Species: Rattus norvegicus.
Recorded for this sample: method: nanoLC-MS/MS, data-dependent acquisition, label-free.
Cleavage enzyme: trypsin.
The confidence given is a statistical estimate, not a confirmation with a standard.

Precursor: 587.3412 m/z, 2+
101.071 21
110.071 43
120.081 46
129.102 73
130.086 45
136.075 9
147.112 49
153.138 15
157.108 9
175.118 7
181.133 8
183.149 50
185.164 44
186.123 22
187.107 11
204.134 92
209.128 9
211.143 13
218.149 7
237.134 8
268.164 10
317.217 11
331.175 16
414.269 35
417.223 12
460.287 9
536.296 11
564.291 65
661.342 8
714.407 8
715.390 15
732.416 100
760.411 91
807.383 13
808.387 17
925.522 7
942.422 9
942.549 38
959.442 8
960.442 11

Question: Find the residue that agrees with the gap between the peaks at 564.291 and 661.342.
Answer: gap=97.051; residue=proline (P); residue mass=97.053

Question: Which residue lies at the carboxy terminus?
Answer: That is lysine (K).

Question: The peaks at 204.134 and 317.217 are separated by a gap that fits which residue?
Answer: The step is 113.083; leucine or isoleucine (L/I) has residue mass 113.084 and matches it.

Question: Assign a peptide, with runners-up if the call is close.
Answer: RPYFPVPIGK [0.99]

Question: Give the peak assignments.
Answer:
147.112: y1
204.134: y2
317.217: y3
414.269: y4
417.223: b3
564.291: b4
661.342: b5
331.175: b5++
760.411: b6
129.102: y1-H2O
130.086: y1-NH3
186.123: y2-H2O
187.107: y2-NH3
237.134: b2-NH3
536.296: a4
732.416: a6
183.149: internal PI-CO
211.143: internal PI
268.164: internal PIG
120.081: imm. F
136.075: imm. Y